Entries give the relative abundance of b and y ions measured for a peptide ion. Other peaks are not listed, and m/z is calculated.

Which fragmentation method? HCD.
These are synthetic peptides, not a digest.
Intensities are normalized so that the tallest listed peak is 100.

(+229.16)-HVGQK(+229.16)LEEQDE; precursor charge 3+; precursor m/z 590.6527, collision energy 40
148.060: 29 y1
184.118: 5 b1^2+
233.652: 4 b2^2+
262.163: 9 b3^2+
263.087: 25 y2
326.192: 29 b4^2+
367.229: 87 b1
391.146: 2 y3
466.298: 25 b2
504.821: 100 b5^2+
523.319: 19 b3
561.363: 38 b6^2+
625.885: 53 b7^2+
651.378: 7 b4
690.406: 27 b8^2+
754.435: 5 b9^2+
811.949: 6 b10^2+

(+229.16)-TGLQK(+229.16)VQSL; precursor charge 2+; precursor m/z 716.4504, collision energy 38
132.102: 3 y1
219.134: 3 y2
331.218: 34 b1
347.193: 3 y3
388.239: 19 b2
493.824: 77 b5^2+
501.323: 29 b3
543.358: 72 b6^2+
607.387: 100 b7^2+
629.382: 33 b4
650.903: 41 b8^2+
803.519: 24 y5
931.577: 26 y6
986.640: 6 b5
1044.661: 4 y7
1085.708: 4 b6
1101.683: 21 y8

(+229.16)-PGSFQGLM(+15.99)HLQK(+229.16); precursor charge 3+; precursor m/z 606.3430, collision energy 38
309.213: 2 y3^2+
376.276: 71 y1
377.742: 34 y4^2+
384.244: 4 b2
451.260: 4 y5^2+
471.276: 15 b3
504.334: 100 y2
536.313: 3 y7^2+
600.805: 6 b9^2+
617.418: 75 y3
618.345: 12 b4
657.347: 2 b10^2+
746.403: 17 b5
754.477: 28 y4
803.425: 63 b6
901.513: 2 y5
916.509: 36 b7
1063.544: 10 b8
1071.618: 2 y7

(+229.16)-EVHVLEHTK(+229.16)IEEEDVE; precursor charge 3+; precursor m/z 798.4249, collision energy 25
148.060: 30 y1
247.129: 30 y2
298.174: 50 b3^2+
347.708: 50 b4^2+
359.213: 20 b1
404.250: 40 b5^2+
458.281: 20 b2
468.771: 80 b6^2+
537.301: 70 b7^2+
587.825: 40 b8^2+
595.340: 50 b3
694.409: 40 b4
729.370: 70 y10^2+
807.493: 40 b5
822.995: 40 b10^2+
850.433: 30 y12^2+
887.517: 50 b11^2+
936.535: 70 b6
952.038: 20 b12^2+
968.497: 40 y14^2+
1074.073: 100 b14^2+
1219.625: 30 y8
1320.673: 40 y9
1457.732: 30 y10

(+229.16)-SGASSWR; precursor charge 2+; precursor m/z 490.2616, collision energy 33
175.119: 71 y1
317.202: 13 b1
361.198: 6 y2
374.224: 9 b2
445.261: 20 b3
532.293: 32 b4
535.262: 6 y4
619.325: 100 b5
663.321: 21 y6
805.404: 23 b6